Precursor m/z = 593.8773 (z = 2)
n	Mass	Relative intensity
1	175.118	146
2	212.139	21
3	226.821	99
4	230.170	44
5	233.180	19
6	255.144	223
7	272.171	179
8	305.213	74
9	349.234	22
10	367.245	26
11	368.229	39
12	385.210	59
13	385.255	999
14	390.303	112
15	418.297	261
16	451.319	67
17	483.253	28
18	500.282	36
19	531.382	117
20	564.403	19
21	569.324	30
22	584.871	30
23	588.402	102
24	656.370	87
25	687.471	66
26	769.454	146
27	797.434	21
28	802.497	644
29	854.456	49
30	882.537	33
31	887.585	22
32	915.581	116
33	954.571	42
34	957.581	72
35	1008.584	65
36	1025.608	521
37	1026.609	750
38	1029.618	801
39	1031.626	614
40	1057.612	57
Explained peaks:
* 175.12 = y1
* 272.17 = y2
* 385.26 = y3
* 500.28 = y4
* 656.37 = y6
* 769.45 = y7
* 418.30 = b1
* 531.38 = b2
* 588.40 = b3
* 687.47 = b4
* 802.50 = b5
* 915.58 = b6
* 255.14 = y2-NH3
* 367.25 = y3-H2O
* 368.23 = y3-NH3
* 483.25 = y4-NH3
* 390.30 = a1
* 887.59 = a6
* 584.87 = precursor-H2O 2+
* 385.21 = int LGVD
* 305.21 = tag ion
Proposed peptides:
- [+304.2071]-ILGVDLPR, tentative, 50%
- [+304.2071]-LLGVDLPR, tentative, 50%
Leucine and isoleucine cannot be told apart here.

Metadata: The sample comes from Bdellovibrio bacteriovorus HD100. The digest was prepared with trypsin. The peptides were measured on Orbitrap Fusion Lumos.